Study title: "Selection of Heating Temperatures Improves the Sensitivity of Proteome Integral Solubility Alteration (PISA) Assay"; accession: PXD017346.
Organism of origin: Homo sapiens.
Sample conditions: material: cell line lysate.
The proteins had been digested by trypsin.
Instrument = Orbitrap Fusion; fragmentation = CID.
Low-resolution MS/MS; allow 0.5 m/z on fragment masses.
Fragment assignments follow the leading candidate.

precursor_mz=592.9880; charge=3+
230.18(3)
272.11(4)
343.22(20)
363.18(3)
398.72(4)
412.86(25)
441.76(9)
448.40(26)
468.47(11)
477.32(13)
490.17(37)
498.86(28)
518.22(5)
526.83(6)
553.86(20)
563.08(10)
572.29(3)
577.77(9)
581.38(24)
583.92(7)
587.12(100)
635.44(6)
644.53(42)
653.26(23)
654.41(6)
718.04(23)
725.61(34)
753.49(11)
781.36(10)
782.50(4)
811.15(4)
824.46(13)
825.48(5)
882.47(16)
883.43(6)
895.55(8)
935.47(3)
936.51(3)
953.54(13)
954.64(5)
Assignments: 272.11: y2 +D[-18.0106]R | 490.17: y4 +FA | 653.26: y5 +Y | 781.36: y6 +Q | 882.47: y7 +T | 441.76: y7++ | 953.54: y8 +A | 477.32: y8++ | 526.83: y9++ +V | 725.61: b5 | 824.46: b6 +V | 412.86: b6++ | 895.55: b7 +A | 448.40: b7++ | 498.86: b8++ +T | 563.08: b9++ +Q | 644.53: b10++ +Y | 753.49: b12++ +FA | 935.47: y8-H2O | 468.47: y8-H2O++ | 553.86: b9-H2O++ | 343.22: y3 or b1 | 718.04: y13++ or b11++ | 587.12: precursor-H2O+++ | 654.41: y5 iso1 | 782.50: y6 iso1 | 825.48: b6 iso1 | 883.43: y7 iso1 | 954.64: y8 iso1
Peptide candidates: {"[+229.1629]-LPIGDVATQYFAD[-18.0106]R": "85%"}
Molecular formula: C79[13C]4H126N19[15N]O23
Error: +0.7 ppm
Cleavages seen: 7 of 13
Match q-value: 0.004
Source protein: T-complex protein 1 subunit eta (CCT7, Q99832)
Position in protein: 293-306
Observed mass: 1775.942 Da
Residues whose order the peaks leave open: L1-D5, F11-A12, D13-R14